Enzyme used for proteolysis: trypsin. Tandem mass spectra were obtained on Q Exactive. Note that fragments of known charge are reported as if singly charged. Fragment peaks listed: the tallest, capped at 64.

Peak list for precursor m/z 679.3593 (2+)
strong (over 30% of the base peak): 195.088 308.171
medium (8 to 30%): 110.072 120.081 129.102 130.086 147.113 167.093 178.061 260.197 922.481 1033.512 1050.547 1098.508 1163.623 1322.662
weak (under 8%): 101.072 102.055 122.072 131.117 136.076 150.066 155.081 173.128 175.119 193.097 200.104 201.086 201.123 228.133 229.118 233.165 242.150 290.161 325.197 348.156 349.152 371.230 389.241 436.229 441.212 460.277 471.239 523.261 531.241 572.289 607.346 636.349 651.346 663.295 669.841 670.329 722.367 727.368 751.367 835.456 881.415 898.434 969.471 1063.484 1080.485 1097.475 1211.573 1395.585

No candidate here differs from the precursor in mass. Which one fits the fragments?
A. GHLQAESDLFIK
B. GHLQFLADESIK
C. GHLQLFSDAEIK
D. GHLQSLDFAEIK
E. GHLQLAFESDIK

D

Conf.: secure
Explained peaks:
y1 147.11
y2 260.20
y3 389.24
y4 460.28
y5 607.35
y6 722.37
y7 835.46
y8 922.48
y9 1050.55
y10 1163.62
b2 195.09
b3 308.17
b4 436.23
b5 523.26
b6 636.35
b7 751.37
b8 898.43
b9 969.47
b10 1098.51
y1-H2O 129.10
y1-NH3 130.09
y3-H2O 371.23
y9-NH3 1033.51
b3-H2O 290.16
b8-NH3 881.42
b8-NH3²⁺ 441.21
a2 167.09
internal SL-CO 173.13
internal AE 201.09
internal SL 201.12
internal LD 229.12
internal LQ 242.15
internal FAE 348.16
imm Q 101.07
imm E 102.06
imm H 110.07
imm F 120.08